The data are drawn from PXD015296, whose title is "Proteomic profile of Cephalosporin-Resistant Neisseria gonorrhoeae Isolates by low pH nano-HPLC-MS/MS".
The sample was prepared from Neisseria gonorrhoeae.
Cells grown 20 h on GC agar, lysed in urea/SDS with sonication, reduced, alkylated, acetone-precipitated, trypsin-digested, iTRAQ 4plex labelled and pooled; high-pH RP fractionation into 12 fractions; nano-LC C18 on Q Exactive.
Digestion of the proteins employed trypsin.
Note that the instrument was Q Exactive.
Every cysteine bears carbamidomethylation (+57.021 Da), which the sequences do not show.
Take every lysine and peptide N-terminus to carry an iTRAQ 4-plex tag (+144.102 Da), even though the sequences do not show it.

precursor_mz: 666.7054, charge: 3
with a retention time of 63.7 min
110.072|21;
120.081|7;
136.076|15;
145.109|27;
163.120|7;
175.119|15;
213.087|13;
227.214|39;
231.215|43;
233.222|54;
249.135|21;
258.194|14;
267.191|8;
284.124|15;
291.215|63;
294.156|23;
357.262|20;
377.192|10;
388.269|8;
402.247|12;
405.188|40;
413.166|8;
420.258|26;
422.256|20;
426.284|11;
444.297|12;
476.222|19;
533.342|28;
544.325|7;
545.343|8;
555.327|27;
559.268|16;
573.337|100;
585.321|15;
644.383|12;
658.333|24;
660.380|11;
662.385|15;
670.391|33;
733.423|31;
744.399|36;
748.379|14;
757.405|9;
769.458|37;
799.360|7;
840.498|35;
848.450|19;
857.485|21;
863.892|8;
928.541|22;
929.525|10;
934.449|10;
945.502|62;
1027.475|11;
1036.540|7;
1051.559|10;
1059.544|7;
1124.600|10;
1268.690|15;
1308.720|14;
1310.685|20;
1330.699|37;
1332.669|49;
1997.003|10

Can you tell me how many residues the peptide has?
A total of 16 residues.

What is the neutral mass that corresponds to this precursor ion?
Neutral mass: 1997.094 Da; formula: (m/z − 1.00728) × 3.

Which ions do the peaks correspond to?
145.11 intact tag, 213.09 internal PD, 258.19 b1, 284.12 internal PDA, 291.22 y1, 357.26 b2, 402.25 y2-H2O, 413.17 internal PDAE, 420.26 y2, 426.28 b3-H2O, 444.30 b3, 533.34 y3, 545.34 a4, 555.33 b4-H2O, 573.34 b4, 662.39 y4, 670.39 b5, 733.42 y5, 769.46 b6, 840.50 b7, 848.45 y6, 945.50 y7, 1059.54 y8

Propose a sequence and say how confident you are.
LVSEPVAVNPDAELEK
ID confidence: confident, 99%
Alternative assignments: none

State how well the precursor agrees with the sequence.
m/z (calc) = 666.7048; error = +1.0 ppm.

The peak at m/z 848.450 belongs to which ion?
For m/z 848.450, the assignment is y6: the last 6 residues (DAELEK), charge 1+.

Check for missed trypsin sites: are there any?
None present.

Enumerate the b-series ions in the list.
b1, b2, b3, b4, b5, b6 and b7.